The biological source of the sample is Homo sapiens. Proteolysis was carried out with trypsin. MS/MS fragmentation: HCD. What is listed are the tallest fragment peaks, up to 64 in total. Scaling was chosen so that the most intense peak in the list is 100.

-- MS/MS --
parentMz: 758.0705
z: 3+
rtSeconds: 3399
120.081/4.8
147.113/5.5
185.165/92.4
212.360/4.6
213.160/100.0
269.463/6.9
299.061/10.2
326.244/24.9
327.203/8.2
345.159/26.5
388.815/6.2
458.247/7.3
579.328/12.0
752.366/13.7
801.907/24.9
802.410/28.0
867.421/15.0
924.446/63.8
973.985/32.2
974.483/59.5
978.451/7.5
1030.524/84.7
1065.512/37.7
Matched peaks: {"y1": 147.113, "y4": 579.328, "y8": 1065.512, "y11++": 752.366, "y12++": 801.907, "y13++": 867.421, "y14++": 924.446, "y15++": 973.985, "y16++": 1030.524, "b2": 213.160, "b3": 326.244, "a2": 185.165, "LVN internal": 327.203, "VNM internal": 345.159, "LVNM internal": 458.247, "imm(F)": 120.081, "y12++ M+1": 802.410, "y15++ M+1": 974.483}
Proposed peptide: LVLVNMVYFKGQWDREFK, confident
Modifications: none
Chemical formula: C108H162N26O26S
Theoretical neutral mass: 2271.1874 Da
Intensity explained: 95%
Bonds covered: 9 of 17
Protein match: Serpin B13 (SERPINB13, Q9UIV8)
Precursor neutral mass: 2271.190 Da